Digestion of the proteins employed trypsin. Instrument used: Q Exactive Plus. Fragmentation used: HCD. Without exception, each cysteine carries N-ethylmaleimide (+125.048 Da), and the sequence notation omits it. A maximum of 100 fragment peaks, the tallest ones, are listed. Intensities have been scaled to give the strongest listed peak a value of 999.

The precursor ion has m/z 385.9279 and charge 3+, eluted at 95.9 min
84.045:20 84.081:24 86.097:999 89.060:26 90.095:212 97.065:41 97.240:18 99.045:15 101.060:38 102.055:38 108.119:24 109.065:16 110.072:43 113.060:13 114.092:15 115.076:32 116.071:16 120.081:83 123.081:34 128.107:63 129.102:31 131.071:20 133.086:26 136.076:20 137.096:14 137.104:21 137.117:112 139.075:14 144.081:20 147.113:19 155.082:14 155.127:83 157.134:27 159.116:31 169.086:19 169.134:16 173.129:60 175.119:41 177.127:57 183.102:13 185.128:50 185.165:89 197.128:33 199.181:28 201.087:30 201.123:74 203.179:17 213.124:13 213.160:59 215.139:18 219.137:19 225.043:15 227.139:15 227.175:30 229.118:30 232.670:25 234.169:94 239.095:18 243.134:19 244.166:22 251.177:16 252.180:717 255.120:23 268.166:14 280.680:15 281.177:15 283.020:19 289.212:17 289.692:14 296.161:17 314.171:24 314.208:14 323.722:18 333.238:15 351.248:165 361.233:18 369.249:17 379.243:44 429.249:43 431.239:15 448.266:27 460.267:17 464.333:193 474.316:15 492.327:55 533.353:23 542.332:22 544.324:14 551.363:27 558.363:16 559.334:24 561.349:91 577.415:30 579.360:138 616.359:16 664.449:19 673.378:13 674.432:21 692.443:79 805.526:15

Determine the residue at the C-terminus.
K, that is, lysine.

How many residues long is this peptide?
Residues: 10.

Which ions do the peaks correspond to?
86.10 -> imm. L/I; 252.18 -> y2; 464.33 -> y4; 351.25 -> y3; 579.36 -> b5; 137.12 -> y1-H2O; 234.17 -> y2-H2O; 561.35 -> b5-H2O; 185.17 -> int(LV-CO); 155.13 -> y1; 692.44 -> b6; 201.12 -> int(LS); 173.13 -> int(LS-CO); 213.16 -> int(LV); 492.33 -> b4; 379.24 -> b3; 102.06 -> imm. E; 197.13 -> int(VP); 227.18 -> int(IL); 577.42 -> y5; 199.18 -> int(IL-CO); 551.36 -> a5; 232.67 -> y4^2; 674.43 -> b6-H2O; 84.05 -> imm. E-H2O; 243.13 -> int(IE); 664.45 -> y6; 361.23 -> b3-H2O; 215.14 -> int(IE-CO); 323.72 -> y6-H2O^2; 289.21 -> y5^2; 169.13 -> int(VP-CO); 333.24 -> y3-H2O; 805.53 -> b7; 281.18 -> b5-H2O^2; 474.32 -> b4-H2O; 314.21 -> int(LSI)

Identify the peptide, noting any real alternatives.
K[+8.0142]IELSILVPK[+8.0142]
How sure: very high

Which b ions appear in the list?
b3, b4, b5, b6 and b7.

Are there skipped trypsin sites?
None were missed.

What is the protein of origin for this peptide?
Mothers against decapentaplegic homolog (Smox, Q9TZQ2), residues 125 to 134.

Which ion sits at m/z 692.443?
m/z 692.443 = b6; the first 6 residues (KIELSI), charge 1+.